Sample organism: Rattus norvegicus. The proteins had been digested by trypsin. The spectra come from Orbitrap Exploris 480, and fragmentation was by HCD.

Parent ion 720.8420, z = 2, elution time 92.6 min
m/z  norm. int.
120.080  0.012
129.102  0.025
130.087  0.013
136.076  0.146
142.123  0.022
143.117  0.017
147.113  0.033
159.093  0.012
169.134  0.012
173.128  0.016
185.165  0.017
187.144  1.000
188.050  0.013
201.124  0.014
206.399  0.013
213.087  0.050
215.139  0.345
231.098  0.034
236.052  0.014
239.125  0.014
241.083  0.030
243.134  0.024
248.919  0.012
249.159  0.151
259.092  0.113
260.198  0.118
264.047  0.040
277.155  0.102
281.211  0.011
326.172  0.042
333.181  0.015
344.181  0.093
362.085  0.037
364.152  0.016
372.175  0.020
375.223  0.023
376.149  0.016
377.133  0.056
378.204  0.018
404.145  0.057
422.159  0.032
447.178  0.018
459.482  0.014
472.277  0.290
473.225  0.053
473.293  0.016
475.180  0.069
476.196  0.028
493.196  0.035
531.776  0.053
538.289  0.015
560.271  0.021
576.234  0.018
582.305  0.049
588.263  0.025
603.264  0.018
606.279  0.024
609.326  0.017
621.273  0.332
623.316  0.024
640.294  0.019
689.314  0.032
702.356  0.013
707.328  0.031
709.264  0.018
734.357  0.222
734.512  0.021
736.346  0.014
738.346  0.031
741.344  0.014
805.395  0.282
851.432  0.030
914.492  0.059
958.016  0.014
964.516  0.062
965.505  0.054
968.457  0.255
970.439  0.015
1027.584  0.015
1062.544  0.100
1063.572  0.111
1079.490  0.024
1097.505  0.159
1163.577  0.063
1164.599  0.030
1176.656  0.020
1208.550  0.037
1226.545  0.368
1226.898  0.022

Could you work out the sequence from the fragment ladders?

A neutral mass of 1439.669 Da follows from the precursor at m/z 720.8420 with charge 2+.

y series, read from the C-terminus, beginning at water plus a proton (19.018):
y1 147.113: +128.095 = K
y2 260.198: +113.085 = L/I
y3 375.223: +115.025 = D
y4 472.277: +97.054 = P
y5 621.273: +148.996 = C(+45.99)
y6 734.357: +113.084 = L/I
y7 805.395: +71.038 = A
y8 968.457: +163.062 = Y
y9 1097.505: +129.048 = E
y10 1226.545: +129.040 = E
Difference between MH+ and the last y ion: 214.13 = a gap, perhaps L/I + T

b ladder from the N-terminus, baseline proton = 1.007:
b2 215.139: +214.132 = a gap, perhaps L/I + T
b3 344.181: +129.042 = E
b4 473.225: +129.044 = E
b6 707.328: +234.103 = a gap, perhaps A + Y, or F + S, or H + P

Putting the steps together: [214.132 Da]EEYALC[+45.9877]PDLK. This is not a full sequence. L = Leu or Ile.

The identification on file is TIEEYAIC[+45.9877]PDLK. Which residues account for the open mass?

TI weighs 214.132, for the gap of 214.132.
The whole peptide comes to 1439.668 Da, against 1439.669 measured.

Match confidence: very high
Fragment assignments:
  129.102 y1-H2O
  130.087 y1-NH3
  136.076 immonium Y
  147.113 y1
  187.144 a2
  213.087 int PD
  215.139 b2
  231.098 int EE-CO
  241.083 int EE-H2O
  243.134 int IE
  259.092 int EE
  260.198 y2
  326.172 b3-H2O
  344.181 b3
  362.085 int C[+45.9877]PD
  364.152 int EYA
  372.175 int IEE
  375.223 y3
  404.145 int EEY-H2O
  422.159 int EEY
  472.277 y4
  473.225 b4
  493.196 int EEYA
  603.264 y5-H2O
  621.273 y5
  689.314 b6-H2O
  707.328 b6
  734.357 y6
  805.395 y7
  968.457 y8
  1079.490 y9-H2O
  1097.505 y9
  1226.545 y10
Looks chimeric with: YITPDQLADLYK (2+, m/z 720.38): b2 277.155, b3 378.204, y4 538.289, y5 609.326, y9 1062.544